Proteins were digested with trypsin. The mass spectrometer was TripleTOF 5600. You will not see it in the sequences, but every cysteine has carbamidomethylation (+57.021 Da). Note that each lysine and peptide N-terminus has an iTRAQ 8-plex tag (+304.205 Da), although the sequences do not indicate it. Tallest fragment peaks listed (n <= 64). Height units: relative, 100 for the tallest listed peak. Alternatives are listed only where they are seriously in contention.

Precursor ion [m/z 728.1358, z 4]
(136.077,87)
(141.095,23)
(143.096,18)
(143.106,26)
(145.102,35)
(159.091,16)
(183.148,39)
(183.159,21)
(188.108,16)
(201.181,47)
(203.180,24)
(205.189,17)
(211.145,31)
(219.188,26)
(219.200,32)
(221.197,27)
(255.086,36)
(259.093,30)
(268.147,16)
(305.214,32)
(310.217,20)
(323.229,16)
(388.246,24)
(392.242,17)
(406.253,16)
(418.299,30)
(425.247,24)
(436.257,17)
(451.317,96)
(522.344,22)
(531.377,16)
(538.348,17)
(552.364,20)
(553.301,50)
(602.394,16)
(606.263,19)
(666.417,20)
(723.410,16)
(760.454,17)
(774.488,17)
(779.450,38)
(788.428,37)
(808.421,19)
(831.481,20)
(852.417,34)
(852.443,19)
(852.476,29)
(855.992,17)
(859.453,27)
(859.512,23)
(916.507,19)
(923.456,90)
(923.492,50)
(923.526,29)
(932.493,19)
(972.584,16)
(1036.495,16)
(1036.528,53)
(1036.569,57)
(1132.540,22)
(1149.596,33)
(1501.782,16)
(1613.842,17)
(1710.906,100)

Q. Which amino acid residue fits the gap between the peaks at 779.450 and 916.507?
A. Measured gap 137.057 versus residue mass 137.059: a match to histidine (H).

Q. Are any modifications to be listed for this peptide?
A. Affirmative: oxidation on M2.

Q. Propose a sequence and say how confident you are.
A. TM[+15.9949]LGEALYPLVDQLEHDAAAK
Conf.: 0.99

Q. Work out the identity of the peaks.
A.
| m/z | ion |
|---|---|
| 451.317 | y1 |
| 779.450 | y5 |
| 916.507 | y6 |
| 1710.906 | y13 |
| 406.253 | b1 |
| 553.301 | b2 |
| 723.410 | b4 |
| 852.443 | b5 |
| 923.492 | b6 |
| 1036.569 | b7 |
| 136.077 | imm Y |
| 305.214 | cleaved tag |

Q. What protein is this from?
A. Polyadenylate-binding protein (Ahy_A06g030930, A0A445CXW8), residues 580 to 600 (not unique: other genes encoding it, 1).